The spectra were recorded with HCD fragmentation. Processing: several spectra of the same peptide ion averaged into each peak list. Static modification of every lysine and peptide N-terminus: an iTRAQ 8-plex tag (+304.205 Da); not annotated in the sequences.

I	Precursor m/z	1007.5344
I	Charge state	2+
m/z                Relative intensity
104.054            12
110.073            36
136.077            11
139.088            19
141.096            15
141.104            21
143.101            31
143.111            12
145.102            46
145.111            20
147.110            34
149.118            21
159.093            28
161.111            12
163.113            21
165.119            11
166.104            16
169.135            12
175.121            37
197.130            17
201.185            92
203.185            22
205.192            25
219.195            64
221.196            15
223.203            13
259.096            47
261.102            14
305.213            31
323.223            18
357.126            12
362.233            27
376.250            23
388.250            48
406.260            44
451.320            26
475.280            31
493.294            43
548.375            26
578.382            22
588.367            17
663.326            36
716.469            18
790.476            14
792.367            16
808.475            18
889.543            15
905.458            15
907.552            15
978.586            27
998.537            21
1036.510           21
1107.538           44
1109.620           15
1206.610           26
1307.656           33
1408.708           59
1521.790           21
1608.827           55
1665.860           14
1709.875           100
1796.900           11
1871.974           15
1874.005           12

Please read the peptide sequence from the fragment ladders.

The precursor at m/z 1007.5344, charge 2+, has a neutral mass of 2013.054 Da.

y ions: C-terminus first, starting mass water plus a proton (19.018):
y1 175.121: +156.103 = R
y ion 663.326: +488.205 = an open gap
y ion 792.367: +129.041 = E
y ion 905.458: +113.091 = L/I
y ion 1036.510: +131.052 = M
y ion 1107.538: +71.028 = A
y ion 1206.610: +99.072 = V
y ion 1307.656: +101.046 = T
y ion 1408.708: +101.052 = T
y ion 1521.790: +113.082 = L/I
y ion 1608.827: +87.037 = S
The whole peptide (MH+) lies 405.23 above the last y ion, matching T with the terminal +304.21

b series | from N-terminus | start H+ (1.007):
b1 406.260: +405.253 = T with the terminal +304.21
b2 493.294: +87.034 = S
b ion 808.475: +315.181 = an open gap
b ion 907.552: +99.077 = V
b ion 978.586: +71.034 = A
b ion 1109.620: +131.034 = M

Result: TSLTTVAMLE[gap 488.205]R, incomplete where a mass is shown. Each L may be isoleucine.

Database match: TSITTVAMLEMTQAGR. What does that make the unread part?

488.205: MTQAG, 488.205 by calculation
The peptide's calculated mass is 2013.054 Da.

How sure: 99%
Assigned peaks:
1408.708: y13
1608.827: y15
1107.538: y10
406.260: b1
493.294: b2
175.121: y1
663.326: y6
1307.656: y12
475.280: b2-18
305.213: intact tag
978.586: b7
1206.610: y11
578.382: a3
1521.790: y14
998.537: precursor-18(2+)
1036.510: y9
808.475: b5
588.367: b3-18
792.367: y7
1109.620: b8
907.552: b6
889.543: b6-18
905.458: y8
790.476: b5-18
104.054: immonium M